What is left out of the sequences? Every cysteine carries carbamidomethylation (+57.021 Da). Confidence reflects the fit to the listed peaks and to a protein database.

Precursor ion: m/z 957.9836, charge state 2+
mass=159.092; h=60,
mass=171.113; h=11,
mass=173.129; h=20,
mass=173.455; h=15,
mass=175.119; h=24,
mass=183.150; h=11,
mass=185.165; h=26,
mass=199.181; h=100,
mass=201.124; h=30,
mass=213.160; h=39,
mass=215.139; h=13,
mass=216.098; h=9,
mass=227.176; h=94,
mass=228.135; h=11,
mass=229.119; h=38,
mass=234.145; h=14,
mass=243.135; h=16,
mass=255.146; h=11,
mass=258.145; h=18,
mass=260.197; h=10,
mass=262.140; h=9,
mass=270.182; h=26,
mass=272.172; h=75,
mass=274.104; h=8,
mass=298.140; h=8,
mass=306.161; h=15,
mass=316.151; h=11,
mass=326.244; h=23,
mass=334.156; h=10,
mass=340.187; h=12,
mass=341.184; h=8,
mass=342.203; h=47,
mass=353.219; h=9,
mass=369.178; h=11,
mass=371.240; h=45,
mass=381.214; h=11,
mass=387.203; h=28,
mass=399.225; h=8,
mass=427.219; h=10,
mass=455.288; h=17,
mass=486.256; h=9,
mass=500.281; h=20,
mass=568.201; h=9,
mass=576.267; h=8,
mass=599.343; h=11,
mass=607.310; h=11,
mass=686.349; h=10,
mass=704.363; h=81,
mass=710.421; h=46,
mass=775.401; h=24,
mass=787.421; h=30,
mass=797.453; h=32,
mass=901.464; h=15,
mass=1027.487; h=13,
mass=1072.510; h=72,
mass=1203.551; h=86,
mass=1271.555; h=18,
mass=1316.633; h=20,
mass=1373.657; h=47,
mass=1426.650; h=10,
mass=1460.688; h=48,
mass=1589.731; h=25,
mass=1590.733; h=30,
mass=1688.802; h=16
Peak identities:
- 175.119: y1
- 272.172: y2
- 371.240: y3
- 500.281: y4
- 710.421: y6
- 797.453: y7
- 1072.510: y9
- 1203.551: y10
- 1316.633: y11
- 1373.657: y12
- 1460.688: y13
- 1589.731: y14
- 1688.802: y15
- 227.176: b2
- 326.244: b3
- 455.288: b4
- 599.343: b6
- 255.146: y2-NH3
- 199.181: a2
- 171.113: int. GL
- 185.165: int. IV-CO
- 201.124: int. VE-CO
- 213.160: int. IV
- 215.139: int. IE-CO
- 229.119: int. VE
- 243.135: int. IE
- 258.145: int. SGL
- 274.104: int. ESG
- 298.140: int. VES-H2O
- 316.151: int. VES
- 340.187: int. PIE
- 342.203: int. IVE
- 427.219: int. SPIE
- 1590.733: y14 isotope
Top hit: LIVESGLMDCSPIEVPR
Estimated probability: 0.99
Formula: C82H139N21O27S2
Protein match: Glutaconate CoA-transferase subunit B (gctB, D5RC24)
Organism: Fusobacterium nucleatum
Precursor neutral mass: 1913.953 Da
Residues whose order the peaks leave open: D9-C10, P12-I13

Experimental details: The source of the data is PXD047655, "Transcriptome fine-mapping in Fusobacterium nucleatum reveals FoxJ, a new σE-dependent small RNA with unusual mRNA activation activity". The analysed material came from Fusobacterium nucleatum subsp. nucleatum ATCC 23726. Experimental condition: strain: ATCC 23726; material: cells; genome: NZ_CP028109.1. The digest was prepared with trypsin. The instrument was Orbitrap Fusion, and the fragmentation method was HCD.